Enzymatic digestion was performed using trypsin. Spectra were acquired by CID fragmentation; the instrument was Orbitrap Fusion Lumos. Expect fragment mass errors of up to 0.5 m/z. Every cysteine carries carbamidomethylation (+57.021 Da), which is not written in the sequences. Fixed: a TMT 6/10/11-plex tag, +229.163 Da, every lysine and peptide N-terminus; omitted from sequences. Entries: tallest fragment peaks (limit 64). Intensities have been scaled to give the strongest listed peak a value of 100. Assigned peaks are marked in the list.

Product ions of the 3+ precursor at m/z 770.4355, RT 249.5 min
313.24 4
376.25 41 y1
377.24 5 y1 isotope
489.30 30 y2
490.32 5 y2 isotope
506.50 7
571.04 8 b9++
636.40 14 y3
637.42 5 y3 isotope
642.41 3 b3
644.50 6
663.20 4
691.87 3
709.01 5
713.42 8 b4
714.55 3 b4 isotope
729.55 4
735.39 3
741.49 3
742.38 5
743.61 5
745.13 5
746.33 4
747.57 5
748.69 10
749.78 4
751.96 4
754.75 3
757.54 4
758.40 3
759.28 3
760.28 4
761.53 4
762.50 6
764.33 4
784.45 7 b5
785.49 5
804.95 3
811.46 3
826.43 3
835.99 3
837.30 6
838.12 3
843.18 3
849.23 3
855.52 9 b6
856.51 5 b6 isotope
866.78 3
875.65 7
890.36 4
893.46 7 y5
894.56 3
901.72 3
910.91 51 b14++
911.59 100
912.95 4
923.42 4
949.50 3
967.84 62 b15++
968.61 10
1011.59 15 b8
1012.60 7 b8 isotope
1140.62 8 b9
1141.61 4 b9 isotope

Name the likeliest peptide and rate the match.
- WLLAAAGVEFEEQFLK 99%

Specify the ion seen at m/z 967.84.
The annotation at m/z 967.84 is b15++, which stands for the first 15 residues (WLLAAAGVEFEEQFL), charge 2+.